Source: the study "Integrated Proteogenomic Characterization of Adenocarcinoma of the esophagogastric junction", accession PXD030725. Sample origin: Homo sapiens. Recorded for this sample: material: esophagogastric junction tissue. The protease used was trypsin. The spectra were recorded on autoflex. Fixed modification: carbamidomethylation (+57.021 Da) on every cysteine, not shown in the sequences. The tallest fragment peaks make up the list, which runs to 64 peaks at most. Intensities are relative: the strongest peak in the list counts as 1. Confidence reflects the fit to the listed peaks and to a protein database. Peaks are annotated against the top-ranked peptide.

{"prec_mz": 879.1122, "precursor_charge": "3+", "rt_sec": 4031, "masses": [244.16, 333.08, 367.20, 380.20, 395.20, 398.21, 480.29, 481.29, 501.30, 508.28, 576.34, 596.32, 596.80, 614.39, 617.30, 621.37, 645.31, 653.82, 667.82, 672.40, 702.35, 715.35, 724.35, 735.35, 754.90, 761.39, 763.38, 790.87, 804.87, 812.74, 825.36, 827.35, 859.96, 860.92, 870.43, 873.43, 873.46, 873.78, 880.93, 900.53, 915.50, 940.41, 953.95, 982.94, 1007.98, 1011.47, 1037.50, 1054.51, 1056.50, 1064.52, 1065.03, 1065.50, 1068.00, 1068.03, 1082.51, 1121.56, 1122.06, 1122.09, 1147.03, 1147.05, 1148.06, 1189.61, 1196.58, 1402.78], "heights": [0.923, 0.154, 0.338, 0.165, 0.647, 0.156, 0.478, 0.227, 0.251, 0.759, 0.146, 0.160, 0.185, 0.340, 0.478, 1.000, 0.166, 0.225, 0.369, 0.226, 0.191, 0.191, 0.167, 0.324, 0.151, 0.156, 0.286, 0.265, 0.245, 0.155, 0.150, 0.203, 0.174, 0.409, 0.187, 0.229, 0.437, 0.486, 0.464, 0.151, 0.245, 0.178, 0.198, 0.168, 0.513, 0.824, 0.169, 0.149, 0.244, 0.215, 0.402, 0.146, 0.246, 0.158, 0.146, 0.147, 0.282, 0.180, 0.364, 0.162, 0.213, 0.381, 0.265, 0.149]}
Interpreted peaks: 244.16 -> y2 | 395.20 -> b4 | 480.29 -> a5 | 501.30 -> y5 | 508.28 -> b5 | 614.39 -> y6 | 617.30 -> b12++ | 621.37 -> b6 | 667.82 -> b13++ | 715.35 -> b14-H2O++ | 724.35 -> b14++ | 761.39 -> y13-H2O++ | 860.92 -> b16++ | 873.43 -> p-NH3+++ | 873.78 -> p-NH3+++ isotope | 915.50 -> y8 | 953.95 -> b17++ | 1007.98 -> y18++ | 1011.47 -> b18++ | 1064.52 -> y19++ | 1065.03 -> y19++ isotope | 1068.00 -> b19++ | 1147.05 -> b21++ | 1189.61 -> y21++ | 1196.58 -> b22++
ID: LSGHLLSASDDHTICLWDISAVPK (secure, 99%)
Mods: only the fixed ones
Monoisotopic mass: 2634.3112 Da
Precursor error: +1.4 ppm
Share of listed intensity explained: 56%
Organism: Homo sapiens
Observed mass: 2634.315 Da
Residues whose order the peaks leave open: L1-G3, S7-H12, C15-L16, S20-A21, P23-K24